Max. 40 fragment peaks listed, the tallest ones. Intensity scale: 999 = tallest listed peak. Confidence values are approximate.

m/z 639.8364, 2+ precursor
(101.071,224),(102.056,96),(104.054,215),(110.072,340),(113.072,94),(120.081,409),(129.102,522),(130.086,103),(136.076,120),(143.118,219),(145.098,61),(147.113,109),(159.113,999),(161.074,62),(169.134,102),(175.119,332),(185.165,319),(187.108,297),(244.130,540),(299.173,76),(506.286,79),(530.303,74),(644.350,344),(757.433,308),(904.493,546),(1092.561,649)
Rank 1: SVGMFLNGQGIR (prob. 0.99)
Precursor mass error: +2.5 ppm
Bonds covered: 7 of 11
Order not fixed by the main ion series: S1-V2, G8-I11
Ions assigned: immonium Q 101.07 | immonium M 104.05 | immonium F 120.08 | a2 159.11 | y1 175.12 | b2 187.11 | b3 244.13 | internal QGI 299.17 | y5 530.30 | y6 644.35 | y7 757.43 | y8 904.49 | y10 1092.56

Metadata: Sampled organism(s): Microbacterium sp. Experimental condition: strain: HG3. Enzyme: trypsin. These spectra were measured on Q Exactive HF.